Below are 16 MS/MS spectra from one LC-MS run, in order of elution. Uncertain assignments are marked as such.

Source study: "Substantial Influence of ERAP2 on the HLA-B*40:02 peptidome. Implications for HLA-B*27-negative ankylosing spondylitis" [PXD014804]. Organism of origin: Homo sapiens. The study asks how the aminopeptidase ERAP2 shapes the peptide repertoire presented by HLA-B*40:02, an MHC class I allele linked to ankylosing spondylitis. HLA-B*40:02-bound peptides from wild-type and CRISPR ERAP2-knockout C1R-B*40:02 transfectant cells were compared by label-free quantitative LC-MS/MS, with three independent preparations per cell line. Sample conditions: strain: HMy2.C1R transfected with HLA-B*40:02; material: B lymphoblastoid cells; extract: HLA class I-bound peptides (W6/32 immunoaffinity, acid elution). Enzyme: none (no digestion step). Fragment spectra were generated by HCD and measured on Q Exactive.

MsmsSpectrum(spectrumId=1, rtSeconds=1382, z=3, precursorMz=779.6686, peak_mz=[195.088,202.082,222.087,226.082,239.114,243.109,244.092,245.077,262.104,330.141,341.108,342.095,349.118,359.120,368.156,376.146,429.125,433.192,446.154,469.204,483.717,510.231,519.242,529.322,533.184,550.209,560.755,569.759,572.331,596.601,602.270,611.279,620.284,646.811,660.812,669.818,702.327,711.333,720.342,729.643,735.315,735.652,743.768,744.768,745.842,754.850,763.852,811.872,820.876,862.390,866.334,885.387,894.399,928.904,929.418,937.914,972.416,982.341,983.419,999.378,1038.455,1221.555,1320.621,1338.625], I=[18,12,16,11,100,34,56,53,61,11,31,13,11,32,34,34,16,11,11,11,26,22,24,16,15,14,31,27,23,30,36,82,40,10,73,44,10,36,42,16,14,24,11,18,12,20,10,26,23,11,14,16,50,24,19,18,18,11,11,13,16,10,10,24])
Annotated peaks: y2 (262.104), y3 (376.146), y5 (550.209), y9 (999.378), b2 (239.114), b3 (368.156), b4 (469.204), b8^2+ (433.192), b9^2+ (483.717), b10^2+ (519.242), b11^2+ (569.759), b12^2+ (620.284), b13 (1338.625), b13^2+ (669.818), b14^2+ (720.342), b15^2+ (763.852), b16^2+ (820.876), b17^2+ (894.399), b18^2+ (937.914), b20^2+ (1038.455), y2-18 (244.092), y2-17 (245.077), y3-17 (359.120), y4-17 (446.154), y5-17 (533.184), y9-17 (982.341), b10-18^2+ (510.231), b11-18^2+ (560.755), b12-18 (1221.555), b12-18^2+ (611.279), b13-18 (1320.621), b13-18^2+ (660.812), b14-18^2+ (711.333), b15-18^2+ (754.850), b16-18^2+ (811.872), b17-18^2+ (885.387), b18-18^2+ (928.904), b19-18^2+ (972.416), internal SN (202.082), internal NQ (243.109), internal SNQ (330.141), internal SNM[Oxidation] (349.118)
Candidates, best first:
1. THETGTTHTATTVTSNM[Oxidation]SSNQD, 0.99
PTMs: oxidation on M17
Protein: Host cell factor 1 (HCFC1, P51610)

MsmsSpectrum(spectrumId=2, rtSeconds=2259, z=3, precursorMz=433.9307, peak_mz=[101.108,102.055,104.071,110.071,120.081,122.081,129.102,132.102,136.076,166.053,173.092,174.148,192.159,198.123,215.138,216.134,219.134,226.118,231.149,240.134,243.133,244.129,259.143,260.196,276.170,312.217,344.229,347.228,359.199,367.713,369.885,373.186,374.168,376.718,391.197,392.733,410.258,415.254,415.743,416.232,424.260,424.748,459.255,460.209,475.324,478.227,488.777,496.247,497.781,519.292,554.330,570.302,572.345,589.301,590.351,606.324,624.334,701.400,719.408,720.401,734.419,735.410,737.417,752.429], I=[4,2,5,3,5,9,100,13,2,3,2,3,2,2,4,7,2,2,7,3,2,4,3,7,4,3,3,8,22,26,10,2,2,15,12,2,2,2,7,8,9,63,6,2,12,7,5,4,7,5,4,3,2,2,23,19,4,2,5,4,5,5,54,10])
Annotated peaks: none made
Candidates, best first: none found

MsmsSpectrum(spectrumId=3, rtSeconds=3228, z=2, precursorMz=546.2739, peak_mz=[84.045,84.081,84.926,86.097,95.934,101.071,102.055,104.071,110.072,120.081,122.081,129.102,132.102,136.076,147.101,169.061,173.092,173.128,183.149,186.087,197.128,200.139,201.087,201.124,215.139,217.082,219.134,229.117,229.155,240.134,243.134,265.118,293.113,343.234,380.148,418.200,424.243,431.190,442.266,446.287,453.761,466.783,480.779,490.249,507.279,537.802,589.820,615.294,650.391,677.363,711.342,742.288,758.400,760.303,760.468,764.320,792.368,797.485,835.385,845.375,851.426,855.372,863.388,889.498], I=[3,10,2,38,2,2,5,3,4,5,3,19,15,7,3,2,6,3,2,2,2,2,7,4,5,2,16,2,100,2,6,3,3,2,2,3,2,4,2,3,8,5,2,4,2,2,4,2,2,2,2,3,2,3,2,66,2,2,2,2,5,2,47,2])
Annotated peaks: y1 (132.102), y2 (229.155), b6 (764.320), b7 (863.388), b7-18 (845.375), internal VP (197.128), internal ES (217.082), immonium E-18 (84.045), immonium L/I (86.097), immonium E (102.055), immonium F (120.081)
Candidates, best first:
1. FERESDVPL, 0.55
2. other, 0.45

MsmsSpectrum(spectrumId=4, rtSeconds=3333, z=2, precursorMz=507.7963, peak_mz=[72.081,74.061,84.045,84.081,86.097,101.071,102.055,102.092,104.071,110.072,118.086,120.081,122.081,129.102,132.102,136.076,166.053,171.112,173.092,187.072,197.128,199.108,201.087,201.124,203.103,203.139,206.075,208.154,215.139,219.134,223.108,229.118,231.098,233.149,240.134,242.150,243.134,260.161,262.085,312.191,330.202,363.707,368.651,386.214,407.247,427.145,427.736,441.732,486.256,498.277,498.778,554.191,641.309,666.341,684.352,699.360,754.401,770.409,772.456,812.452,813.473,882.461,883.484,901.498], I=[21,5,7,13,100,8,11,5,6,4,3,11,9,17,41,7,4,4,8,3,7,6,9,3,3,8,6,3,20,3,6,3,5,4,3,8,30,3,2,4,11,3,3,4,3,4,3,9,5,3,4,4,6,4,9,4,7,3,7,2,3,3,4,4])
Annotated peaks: y1 (132.102), y2 (203.139), y7 (772.456), y8 (901.498), b2 (243.134), b6 (699.360), b7 (812.452), b8 (883.484), a2 (215.139), immonium E-18 (84.045), immonium K-17 (84.081), immonium L/I (86.097), immonium Q (101.071), immonium E (102.055)
Candidates, best first:
1. IEEQKALAL, 0.70
2. other, 0.30

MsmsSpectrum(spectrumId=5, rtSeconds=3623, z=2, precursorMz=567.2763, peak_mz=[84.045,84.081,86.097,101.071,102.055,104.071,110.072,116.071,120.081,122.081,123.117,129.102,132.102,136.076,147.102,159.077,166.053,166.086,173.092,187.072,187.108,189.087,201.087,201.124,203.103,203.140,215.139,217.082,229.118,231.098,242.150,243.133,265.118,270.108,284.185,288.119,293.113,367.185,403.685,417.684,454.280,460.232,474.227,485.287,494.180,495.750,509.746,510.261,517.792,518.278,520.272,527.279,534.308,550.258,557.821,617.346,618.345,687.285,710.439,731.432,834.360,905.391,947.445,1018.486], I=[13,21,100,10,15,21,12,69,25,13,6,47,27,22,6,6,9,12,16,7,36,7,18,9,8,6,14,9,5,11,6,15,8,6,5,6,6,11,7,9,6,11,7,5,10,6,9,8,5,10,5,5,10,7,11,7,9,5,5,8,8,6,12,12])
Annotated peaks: none made
Candidates, best first: none found

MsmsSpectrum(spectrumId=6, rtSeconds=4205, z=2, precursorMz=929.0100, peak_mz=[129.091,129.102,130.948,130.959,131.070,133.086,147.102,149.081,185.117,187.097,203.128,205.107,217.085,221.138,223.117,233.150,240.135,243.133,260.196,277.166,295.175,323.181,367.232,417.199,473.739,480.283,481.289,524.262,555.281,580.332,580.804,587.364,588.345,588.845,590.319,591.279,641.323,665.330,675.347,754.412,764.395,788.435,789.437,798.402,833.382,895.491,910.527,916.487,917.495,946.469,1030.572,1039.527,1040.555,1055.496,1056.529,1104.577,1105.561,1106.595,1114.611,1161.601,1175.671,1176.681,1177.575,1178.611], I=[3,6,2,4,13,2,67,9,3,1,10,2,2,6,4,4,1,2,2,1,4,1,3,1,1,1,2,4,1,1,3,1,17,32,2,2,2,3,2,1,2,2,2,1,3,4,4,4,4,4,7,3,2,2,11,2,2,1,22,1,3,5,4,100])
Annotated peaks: none made
Candidates, best first: unidentified

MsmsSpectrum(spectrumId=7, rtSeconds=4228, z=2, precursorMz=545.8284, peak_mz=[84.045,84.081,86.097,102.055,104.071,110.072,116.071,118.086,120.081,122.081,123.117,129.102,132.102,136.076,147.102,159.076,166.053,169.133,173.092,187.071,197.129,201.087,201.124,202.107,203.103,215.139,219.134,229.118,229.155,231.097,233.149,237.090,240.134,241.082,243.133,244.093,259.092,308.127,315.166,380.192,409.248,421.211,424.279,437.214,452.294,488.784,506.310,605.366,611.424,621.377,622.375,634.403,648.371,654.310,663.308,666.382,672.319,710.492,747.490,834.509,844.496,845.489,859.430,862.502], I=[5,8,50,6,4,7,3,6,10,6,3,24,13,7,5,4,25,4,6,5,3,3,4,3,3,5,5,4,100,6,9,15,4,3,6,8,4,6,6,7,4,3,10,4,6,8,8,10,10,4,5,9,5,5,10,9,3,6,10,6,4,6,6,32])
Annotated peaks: y1 (132.102), y2 (229.155), b6 (666.382), b8 (862.502), b2-18 (240.134), b6-18 (648.371), b8-18 (844.496), b8-17 (845.489), a8 (834.509), internal PPLT (409.248), internal PPLTPV (605.366), immonium E-18 (84.045), immonium K-17 (84.081), immonium L/I (86.097), immonium E (102.055)
Candidates, best first:
1. KEPPLTPVPL, 0.80
2. other, 0.20

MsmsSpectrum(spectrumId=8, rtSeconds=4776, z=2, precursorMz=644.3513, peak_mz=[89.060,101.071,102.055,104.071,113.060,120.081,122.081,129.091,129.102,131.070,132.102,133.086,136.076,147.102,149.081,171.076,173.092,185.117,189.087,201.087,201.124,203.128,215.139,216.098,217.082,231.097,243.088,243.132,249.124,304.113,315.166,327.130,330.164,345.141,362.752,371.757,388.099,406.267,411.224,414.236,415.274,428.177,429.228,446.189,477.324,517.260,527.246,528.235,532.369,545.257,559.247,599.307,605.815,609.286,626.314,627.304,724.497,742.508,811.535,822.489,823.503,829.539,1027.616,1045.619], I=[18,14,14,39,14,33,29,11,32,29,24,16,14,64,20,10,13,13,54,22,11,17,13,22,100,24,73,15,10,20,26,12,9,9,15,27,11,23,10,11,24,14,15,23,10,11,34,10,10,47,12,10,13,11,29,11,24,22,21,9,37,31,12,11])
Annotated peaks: none made
Candidates, best first: unassigned

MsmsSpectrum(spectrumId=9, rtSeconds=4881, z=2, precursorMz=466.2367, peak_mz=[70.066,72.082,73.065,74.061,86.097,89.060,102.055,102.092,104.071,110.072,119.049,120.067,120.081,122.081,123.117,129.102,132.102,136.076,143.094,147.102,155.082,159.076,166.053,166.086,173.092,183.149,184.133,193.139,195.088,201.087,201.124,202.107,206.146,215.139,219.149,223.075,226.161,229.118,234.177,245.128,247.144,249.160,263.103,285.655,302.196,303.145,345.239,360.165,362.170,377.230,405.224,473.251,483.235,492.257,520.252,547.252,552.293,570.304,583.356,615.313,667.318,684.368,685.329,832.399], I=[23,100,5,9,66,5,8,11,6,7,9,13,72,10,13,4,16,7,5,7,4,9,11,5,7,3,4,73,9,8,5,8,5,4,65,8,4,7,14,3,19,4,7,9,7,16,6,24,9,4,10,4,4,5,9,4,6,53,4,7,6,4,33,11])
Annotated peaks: y1 (166.086), y2 (303.145), y3 (360.165), y4 (473.251), y5 (570.304), y5^2+ (285.655), y6 (685.329), y7 (832.399), b2 (247.144), b3 (362.170), y6-18 (667.318), a2 (219.149), internal GH (195.088), internal FD (263.103), internal PIGH (405.224), immonium P (70.066), immonium V (72.082), immonium L/I (86.097), immonium H (110.072), immonium F (120.081)
Candidates, best first:
1. VFDPIGHF, 0.99
PTMs: none
Protein: Bromodomain-containing protein 4 (BRD4, O60885)

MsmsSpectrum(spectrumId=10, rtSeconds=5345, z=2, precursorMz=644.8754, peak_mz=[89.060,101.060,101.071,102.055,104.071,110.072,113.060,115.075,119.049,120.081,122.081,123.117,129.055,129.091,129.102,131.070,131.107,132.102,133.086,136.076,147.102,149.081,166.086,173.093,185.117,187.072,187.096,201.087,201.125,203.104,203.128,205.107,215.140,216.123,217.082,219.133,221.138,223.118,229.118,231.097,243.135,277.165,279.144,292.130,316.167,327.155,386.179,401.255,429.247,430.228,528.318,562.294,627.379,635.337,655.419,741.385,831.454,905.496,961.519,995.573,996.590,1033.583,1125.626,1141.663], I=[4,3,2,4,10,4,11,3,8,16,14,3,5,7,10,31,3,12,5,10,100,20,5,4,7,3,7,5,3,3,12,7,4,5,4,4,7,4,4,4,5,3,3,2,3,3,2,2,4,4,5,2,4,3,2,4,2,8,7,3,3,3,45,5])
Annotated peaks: none made
Candidates, best first: none found

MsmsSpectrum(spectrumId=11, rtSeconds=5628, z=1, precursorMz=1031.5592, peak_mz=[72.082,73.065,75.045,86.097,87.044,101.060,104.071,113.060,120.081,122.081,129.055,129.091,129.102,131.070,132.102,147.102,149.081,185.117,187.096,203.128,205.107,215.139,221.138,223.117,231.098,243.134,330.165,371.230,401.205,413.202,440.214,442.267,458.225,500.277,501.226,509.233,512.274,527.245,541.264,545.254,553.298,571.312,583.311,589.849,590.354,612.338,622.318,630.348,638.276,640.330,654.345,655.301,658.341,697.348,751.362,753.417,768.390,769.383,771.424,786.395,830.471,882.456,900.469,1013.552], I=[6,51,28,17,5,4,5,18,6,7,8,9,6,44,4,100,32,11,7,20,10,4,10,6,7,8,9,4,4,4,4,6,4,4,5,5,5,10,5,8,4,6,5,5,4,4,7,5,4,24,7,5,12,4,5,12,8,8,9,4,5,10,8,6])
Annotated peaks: y1 (132.102), b2 (231.098), b3 (330.165), b4 (401.205), b5 (458.225), b6 (545.254), b7 (658.341), b8 (771.424), b9 (900.469), y2-18 (243.134), b5-18 (440.214), b6-18 (527.245), b7-18 (640.330), b8-18 (753.417), b9-18 (882.456), a7 (630.348), precursor-18 (1013.552), internal GSLL (371.230), immonium V (72.082), immonium L/I (86.097)
Candidates, best first:
1. TEVAGSLLEL, 0.99
PTMs: none
Protein: Transcriptional regulator QRICH1 (QRICH1, Q2TAL8)

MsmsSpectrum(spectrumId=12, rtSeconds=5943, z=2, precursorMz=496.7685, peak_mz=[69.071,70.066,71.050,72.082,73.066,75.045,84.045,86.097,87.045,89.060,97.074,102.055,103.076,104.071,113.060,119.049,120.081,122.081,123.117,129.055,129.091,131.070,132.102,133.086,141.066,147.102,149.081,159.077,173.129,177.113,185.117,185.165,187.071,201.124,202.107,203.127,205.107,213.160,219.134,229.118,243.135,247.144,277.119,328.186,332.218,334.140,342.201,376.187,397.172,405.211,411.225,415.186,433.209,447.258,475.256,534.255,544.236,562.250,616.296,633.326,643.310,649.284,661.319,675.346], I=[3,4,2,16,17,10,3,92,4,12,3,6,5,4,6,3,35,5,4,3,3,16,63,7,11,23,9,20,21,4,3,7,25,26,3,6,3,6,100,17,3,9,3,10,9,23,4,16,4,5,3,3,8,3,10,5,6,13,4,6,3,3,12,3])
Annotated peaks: y1 (132.102), y2 (219.134), y3 (332.218), b2 (187.071), b3 (334.140), b4 (433.209), b5 (562.250), b6 (661.319), y2-18 (201.124), b5-18 (544.236), b6-18 (643.310), a2 (159.077), a4 (405.211), a5 (534.255), a6 (633.326), internal VI-28 (185.165), internal VI (213.160), internal VE (229.118), internal FV (247.144), internal EF (277.119), internal VEV (328.186), internal EVI (342.201), internal EFV (376.187), internal FVEV (475.256), immonium V (72.082), immonium E-18 (84.045), immonium L/I (86.097), immonium E (102.055), immonium F (120.081)
Candidates, best first:
1. GEFVEVISL, 0.99
PTMs: none
Protein: ADP-sugar pyrophosphatase (NUDT5, Q9UKK9)

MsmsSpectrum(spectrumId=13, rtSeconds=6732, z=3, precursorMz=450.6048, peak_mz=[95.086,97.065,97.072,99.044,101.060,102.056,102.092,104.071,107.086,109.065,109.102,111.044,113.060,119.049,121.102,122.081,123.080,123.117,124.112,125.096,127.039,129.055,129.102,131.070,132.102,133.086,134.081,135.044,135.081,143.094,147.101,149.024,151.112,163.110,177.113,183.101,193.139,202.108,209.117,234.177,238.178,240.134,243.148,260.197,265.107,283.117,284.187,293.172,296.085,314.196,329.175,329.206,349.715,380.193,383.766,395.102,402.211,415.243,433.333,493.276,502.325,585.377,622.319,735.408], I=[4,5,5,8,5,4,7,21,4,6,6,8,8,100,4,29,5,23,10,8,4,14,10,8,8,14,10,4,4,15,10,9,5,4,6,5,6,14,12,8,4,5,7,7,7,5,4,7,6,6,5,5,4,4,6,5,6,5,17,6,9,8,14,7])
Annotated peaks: y1 (132.102), y2 (260.197), y4 (502.325), b3 (380.193), b4 (493.276), b5 (622.319), b6 (735.408), immonium E (102.056)
Candidates, best first:
1. HEILELIIEKL, 0.90
PTMs: none

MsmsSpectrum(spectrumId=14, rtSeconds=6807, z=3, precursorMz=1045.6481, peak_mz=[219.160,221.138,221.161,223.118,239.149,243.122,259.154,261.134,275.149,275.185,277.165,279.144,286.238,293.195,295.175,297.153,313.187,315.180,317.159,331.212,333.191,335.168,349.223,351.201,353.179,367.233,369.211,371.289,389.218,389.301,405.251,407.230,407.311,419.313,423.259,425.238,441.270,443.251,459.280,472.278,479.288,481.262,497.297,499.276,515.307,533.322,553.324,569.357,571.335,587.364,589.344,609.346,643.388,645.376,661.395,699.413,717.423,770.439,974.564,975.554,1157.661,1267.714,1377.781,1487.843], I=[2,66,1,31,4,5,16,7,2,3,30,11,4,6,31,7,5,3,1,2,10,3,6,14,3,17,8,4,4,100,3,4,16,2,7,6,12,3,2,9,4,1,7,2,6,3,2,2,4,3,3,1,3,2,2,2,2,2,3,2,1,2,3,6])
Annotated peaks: none made
Candidates, best first: none found

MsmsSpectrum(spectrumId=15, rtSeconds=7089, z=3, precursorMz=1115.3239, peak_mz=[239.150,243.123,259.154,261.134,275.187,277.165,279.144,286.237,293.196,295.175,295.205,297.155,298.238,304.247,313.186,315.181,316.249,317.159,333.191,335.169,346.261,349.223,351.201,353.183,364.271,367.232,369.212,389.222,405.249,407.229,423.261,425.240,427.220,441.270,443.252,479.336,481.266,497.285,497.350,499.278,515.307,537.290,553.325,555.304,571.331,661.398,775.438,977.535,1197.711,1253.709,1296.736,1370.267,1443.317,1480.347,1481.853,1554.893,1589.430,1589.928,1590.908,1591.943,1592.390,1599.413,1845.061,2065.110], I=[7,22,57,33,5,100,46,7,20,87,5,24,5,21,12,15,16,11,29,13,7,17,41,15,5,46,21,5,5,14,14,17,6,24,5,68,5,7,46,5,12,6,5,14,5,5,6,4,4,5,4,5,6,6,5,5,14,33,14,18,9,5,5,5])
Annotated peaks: none made
Candidates, best first: not identified

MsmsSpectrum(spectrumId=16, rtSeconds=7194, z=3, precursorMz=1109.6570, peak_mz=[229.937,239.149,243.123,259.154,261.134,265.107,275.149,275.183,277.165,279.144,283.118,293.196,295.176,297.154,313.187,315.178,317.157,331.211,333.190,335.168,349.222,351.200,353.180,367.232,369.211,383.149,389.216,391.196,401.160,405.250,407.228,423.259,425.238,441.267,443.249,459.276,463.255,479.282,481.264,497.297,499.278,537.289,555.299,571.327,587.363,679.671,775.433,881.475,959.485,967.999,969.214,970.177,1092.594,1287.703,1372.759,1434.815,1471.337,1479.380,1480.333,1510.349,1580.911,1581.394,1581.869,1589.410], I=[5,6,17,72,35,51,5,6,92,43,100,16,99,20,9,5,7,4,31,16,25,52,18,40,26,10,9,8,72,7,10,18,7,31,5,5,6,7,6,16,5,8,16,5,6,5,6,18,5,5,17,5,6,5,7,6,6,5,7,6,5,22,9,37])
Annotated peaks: none made
Candidates, best first: not identified